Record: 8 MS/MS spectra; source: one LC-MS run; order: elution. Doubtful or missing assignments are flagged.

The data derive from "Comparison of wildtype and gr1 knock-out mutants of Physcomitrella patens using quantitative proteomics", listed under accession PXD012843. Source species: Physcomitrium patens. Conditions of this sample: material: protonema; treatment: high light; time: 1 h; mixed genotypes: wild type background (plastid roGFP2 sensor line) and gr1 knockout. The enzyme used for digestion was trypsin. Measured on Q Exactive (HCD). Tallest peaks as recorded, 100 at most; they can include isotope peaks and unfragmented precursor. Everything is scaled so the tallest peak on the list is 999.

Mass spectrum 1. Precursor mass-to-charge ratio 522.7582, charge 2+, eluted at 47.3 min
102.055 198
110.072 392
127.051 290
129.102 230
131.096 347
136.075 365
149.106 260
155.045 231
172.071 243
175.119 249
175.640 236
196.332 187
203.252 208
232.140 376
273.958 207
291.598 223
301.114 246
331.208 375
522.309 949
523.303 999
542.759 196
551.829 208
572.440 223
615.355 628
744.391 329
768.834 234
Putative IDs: {"GNEEGNIVGR": "very high, 99%"}
Theoretical neutral mass: 1043.4996 Da
Backbone bonds with an ion: 6 of 9
Neutral mass: 1043.502 Da
Fragment annotation:
102.055 imm. E
155.045 b2-NH3
172.071 b2
175.119 y1
232.140 y2
301.114 b3
331.208 y3
615.355 y6
744.391 y7

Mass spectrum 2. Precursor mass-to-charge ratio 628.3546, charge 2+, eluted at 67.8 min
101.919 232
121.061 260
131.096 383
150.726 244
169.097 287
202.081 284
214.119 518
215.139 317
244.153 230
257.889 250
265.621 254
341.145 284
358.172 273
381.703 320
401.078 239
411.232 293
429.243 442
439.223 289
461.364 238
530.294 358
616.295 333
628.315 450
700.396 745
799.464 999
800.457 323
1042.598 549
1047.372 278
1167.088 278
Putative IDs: {"VNSGVVVATGPGAK": "high, 90%"}
Theoretical neutral mass: 1254.6932 Da
Backbone bonds with an ion: 6 of 13
Neutral mass: 1254.695 Da
Fragment annotation:
202.081 int NS
214.119 b2
341.145 b4-NH3
358.172 b4
429.243 y5
439.223 b5-H2O
530.294 y6
700.396 y8
799.464 y9
1042.598 y12

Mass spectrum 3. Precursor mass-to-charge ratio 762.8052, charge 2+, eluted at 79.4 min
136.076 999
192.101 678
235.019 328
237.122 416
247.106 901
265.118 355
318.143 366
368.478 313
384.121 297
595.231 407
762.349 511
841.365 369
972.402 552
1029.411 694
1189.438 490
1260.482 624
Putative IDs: {"YTAC[Carbamidomethyl]GMSEEDAYK": "high, 90%"}
Theoretical neutral mass: 1523.5908 Da
Backbone bonds with an ion: 5 of 12
Neutral mass: 1523.596 Da
Fragment annotation:
136.076 imm. Y
237.122 a2
247.106 b2-H2O
265.118 b2
318.143 b3-H2O
595.231 y10 2+
841.365 y7
972.402 y8
1029.411 y9
1189.438 y10
1260.482 y11

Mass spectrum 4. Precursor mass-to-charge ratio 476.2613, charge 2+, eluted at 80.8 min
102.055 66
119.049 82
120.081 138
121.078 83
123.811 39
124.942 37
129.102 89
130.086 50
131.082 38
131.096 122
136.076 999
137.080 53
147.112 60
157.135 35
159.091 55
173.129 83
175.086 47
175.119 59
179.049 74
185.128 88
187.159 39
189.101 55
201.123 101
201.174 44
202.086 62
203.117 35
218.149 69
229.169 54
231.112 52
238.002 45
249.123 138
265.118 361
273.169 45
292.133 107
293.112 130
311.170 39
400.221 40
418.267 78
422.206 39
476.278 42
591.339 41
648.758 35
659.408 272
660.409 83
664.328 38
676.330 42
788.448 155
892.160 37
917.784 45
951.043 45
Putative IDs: {"YEGAISLAK": "very high, 98%"}
Theoretical neutral mass: 950.5073 Da
Backbone bonds with an ion: 5 of 8
Neutral mass: 950.508 Da
Fragment annotation:
102.055 imm. E
129.102 y1-H2O
130.086 y1-NH3
136.076 imm. Y
137.080 imm. Y isotope
147.112 y1
185.128 int AI
201.123 y2-NH3
218.149 y2
265.118 a2
293.112 b2
418.267 y4
659.408 y7
660.409 y7 isotope
788.448 y8

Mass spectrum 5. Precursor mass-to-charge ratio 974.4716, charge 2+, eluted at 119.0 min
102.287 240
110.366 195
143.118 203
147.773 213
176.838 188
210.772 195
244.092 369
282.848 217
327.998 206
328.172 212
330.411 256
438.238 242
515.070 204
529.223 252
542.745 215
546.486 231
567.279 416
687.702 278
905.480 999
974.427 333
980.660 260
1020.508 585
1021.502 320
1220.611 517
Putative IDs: {"GLDQDAQTVDPQIEYQK": "high, 90%"}
Theoretical neutral mass: 1946.9222 Da
Backbone bonds with an ion: 6 of 16
Neutral mass: 1946.929 Da
Fragment annotation:
143.118 a2
244.092 int DQ
438.238 y3
529.223 b5
567.279 y4
905.480 y7
1020.508 y8
1220.611 y10

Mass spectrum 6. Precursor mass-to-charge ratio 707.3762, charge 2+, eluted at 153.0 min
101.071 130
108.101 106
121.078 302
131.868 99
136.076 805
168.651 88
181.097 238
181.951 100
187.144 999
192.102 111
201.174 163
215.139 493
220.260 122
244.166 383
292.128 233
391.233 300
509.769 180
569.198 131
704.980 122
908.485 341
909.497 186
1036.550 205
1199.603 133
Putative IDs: {"TLYQGDVFVFPK": "high, 90%"}
Theoretical neutral mass: 1412.7340 Da
Backbone bonds with an ion: 5 of 11
Neutral mass: 1412.738 Da
Fragment annotation:
101.071 imm. Q
136.076 imm. Y
187.144 a2
215.139 b2
244.166 y2
292.128 int YQ
391.233 y3
509.769 y9-H2O 2+
908.485 y8
1036.550 y9
1199.603 y10

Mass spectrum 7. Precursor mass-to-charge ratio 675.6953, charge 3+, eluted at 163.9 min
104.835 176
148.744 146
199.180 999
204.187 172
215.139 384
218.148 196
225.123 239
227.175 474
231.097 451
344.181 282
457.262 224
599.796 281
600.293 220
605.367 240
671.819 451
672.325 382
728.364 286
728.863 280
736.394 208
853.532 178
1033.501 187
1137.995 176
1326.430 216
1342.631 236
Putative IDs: {"LITELIGSPEDHDLGFLR": "high, 90%"}
Theoretical neutral mass: 2024.0579 Da
Backbone bonds with an ion: 6 of 17
Neutral mass: 2024.064 Da
Fragment annotation:
199.180 a2
215.139 int IT
227.175 b2
231.097 int TE
344.181 int ITE
457.262 b4
599.796 y10 2+
600.293 y10 2+ isotope
605.367 y5
671.819 y12 2+
672.325 y12 2+ isotope
728.364 y13 2+
728.863 y13 2+ isotope
1342.631 y12

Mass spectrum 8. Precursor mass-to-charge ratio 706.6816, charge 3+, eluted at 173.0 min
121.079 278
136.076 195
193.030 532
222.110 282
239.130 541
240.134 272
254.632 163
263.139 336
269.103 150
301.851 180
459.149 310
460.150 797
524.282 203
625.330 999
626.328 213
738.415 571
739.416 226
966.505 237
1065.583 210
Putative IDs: {"ETVSQTDYEVDLITTFTR": "low, 60%"}
Neutral mass: 2117.023 Da
Fragment annotation:
136.076 imm. Y
524.282 y4
625.330 y5
626.328 y5 isotope
738.415 y6
739.416 y6 isotope
1065.583 y9